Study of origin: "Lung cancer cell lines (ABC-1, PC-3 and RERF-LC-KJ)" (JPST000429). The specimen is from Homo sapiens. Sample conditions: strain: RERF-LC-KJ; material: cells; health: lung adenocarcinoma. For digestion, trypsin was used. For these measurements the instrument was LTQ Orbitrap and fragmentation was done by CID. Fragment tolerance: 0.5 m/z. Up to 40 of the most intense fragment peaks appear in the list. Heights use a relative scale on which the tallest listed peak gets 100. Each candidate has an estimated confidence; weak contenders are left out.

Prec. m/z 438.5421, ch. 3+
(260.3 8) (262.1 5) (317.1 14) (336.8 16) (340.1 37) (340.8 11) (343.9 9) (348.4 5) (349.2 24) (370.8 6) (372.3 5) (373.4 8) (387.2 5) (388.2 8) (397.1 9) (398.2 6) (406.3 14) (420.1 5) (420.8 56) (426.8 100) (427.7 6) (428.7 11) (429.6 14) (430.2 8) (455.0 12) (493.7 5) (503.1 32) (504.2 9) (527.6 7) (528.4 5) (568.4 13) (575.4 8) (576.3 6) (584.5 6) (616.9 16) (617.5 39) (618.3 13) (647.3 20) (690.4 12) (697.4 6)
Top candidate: KYM(ox)EENDQLK
Confidence: secure, 99%
Molecular formula: C55H88N14O21S | Calculated mass: 1312.5969 Da | Precursor error: +5.7 ppm | Share of listed intensity explained: 34% | Cleavages seen: 5 of 9 | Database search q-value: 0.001 | Organism: Homo sapiens
Marked peaks:
ion	m/z
y2 +LK	260.3
y3 +Q	388.2
y4 +D	503.1
y5 +N	617.5
b4	568.4
b5 +E	697.4
b5++	349.2
b6++ +N	406.3
b8++ +DQ	527.6
b5-H2O++	340.1
b9-H2O++	575.4
y4 13C	504.2